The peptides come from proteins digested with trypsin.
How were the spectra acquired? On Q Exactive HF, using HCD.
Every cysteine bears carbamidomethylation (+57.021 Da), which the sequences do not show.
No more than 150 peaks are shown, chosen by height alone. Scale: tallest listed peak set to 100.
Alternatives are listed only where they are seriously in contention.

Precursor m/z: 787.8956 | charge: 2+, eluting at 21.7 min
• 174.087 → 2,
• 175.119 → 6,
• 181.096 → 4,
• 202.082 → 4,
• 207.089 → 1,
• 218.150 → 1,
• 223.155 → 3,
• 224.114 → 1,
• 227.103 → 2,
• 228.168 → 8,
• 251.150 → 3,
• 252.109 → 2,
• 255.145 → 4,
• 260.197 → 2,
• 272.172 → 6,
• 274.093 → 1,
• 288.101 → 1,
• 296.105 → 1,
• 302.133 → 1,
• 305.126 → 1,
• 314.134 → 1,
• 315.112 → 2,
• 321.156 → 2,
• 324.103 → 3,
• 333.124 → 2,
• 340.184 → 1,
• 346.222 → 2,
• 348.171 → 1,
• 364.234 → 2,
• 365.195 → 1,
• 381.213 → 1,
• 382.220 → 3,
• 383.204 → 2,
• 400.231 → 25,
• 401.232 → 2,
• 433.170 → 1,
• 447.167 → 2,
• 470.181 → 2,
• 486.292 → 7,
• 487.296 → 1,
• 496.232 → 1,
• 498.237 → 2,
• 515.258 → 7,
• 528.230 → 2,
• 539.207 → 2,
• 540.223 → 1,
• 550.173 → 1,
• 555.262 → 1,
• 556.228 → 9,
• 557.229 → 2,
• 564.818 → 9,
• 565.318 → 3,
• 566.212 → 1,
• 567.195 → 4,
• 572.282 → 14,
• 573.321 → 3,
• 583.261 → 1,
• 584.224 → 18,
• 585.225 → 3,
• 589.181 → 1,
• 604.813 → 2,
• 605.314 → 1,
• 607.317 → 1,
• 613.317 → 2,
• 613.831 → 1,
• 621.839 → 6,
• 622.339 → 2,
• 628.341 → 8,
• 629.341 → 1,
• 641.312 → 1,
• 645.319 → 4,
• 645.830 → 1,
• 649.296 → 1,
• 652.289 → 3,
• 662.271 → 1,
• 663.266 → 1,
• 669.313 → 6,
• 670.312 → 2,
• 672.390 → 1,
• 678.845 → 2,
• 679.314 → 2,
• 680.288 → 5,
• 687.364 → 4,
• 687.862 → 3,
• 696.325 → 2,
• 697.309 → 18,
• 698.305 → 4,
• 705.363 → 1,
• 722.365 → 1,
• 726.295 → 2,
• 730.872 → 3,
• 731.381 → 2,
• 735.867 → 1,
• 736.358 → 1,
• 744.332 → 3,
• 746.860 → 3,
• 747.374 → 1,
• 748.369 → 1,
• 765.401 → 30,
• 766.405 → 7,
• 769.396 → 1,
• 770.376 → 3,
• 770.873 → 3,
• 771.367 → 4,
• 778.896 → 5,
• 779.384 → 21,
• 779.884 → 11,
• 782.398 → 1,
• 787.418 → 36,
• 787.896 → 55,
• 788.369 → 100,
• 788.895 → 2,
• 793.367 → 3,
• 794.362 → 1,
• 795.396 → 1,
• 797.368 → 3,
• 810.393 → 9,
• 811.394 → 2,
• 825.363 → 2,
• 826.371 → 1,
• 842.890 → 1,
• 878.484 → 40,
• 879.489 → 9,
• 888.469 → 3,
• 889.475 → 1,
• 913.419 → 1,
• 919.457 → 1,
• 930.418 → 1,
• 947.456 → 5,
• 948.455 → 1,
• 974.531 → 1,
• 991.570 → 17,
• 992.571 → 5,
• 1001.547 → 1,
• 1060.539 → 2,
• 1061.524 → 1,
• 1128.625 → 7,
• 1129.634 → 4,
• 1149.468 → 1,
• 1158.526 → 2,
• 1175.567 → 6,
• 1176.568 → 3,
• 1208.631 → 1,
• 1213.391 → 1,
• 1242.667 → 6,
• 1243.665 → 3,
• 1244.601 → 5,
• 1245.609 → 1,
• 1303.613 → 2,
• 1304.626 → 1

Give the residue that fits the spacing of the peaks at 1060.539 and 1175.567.
The interval measures 115.028 and matches aspartate (D), residue mass 115.027.

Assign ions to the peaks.
a2 174.087 | y1 175.119 | b2 202.082 | int. HI-CO 223.155 | int. NH-CO 224.114 | int. HI 251.150 | int. NH 252.109 | y2-NH3 255.145 | y2 272.172 | a3 305.126 | b3-H2O 315.112 | b3 333.124 | int. HII 364.234 | int. NHI 365.195 | y3-H2O 382.220 | y6²⁺ 383.204 | y3 400.231 | y3 iso1 401.232 | b4 447.167 | int. SMNH 470.181 | int. MNHI 496.232 | y4 515.258 | a5 556.228 | a5 iso1 557.229 | y9²⁺ 564.818 | y9²⁺ iso1 565.318 | b5-H2O 566.212 | b5-NH3 567.195 | b5 584.224 | b5 iso1 585.225 | y10²⁺ 621.839 | y10²⁺ iso1 622.339 | y5 628.341 | y5 iso1 629.341 | a6 669.313 | a6 iso1 670.312 | y11-NH3²⁺ 678.845 | b6-NH3 680.288 | y11²⁺ 687.364 | y11²⁺ iso1 687.862 | b6 697.309 | y12-NH3²⁺ 722.365 | y12²⁺ 730.872 | y6-NH3 748.369 | y6 765.401 | y6 iso1 766.405 | precursor-H2O²⁺ 778.896 | precursor-NH3²⁺ 779.384 | precursor-NH3²⁺ iso1 779.884 | a7 782.398 | precursor²⁺ 787.896 | b7-NH3 793.367 | b7 810.393 | b7 iso1 811.394 | y7 878.484 | y7 iso1 879.489 | a8 919.457 | b8-NH3 930.418 | b8 947.456 | b8 iso1 948.455 | y8 991.570 | y8 iso1 992.571 | b9 1060.539 | y9 1128.625 | y9 iso1 1129.634 | b10-NH3 1158.526 | b10 1175.567 | b10 iso1 1176.568 | y10 1242.667 | y10 iso1 1243.665 | b11 1303.613 | b11 iso1 1304.626

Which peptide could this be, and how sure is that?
{"NSMNHIIHIDQPR": 0.99}

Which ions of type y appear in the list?
y1, y2, y3, y4, y5, y6, y7, y8, y9, y10, y11 and y12.

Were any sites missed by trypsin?
There are none.

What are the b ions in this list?
b2, b3, b4, b5, b6, b7, b8, b9, b10 and b11.

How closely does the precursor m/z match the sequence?
The theoretical m/z is 787.8964, which gives an error of -1.1 ppm.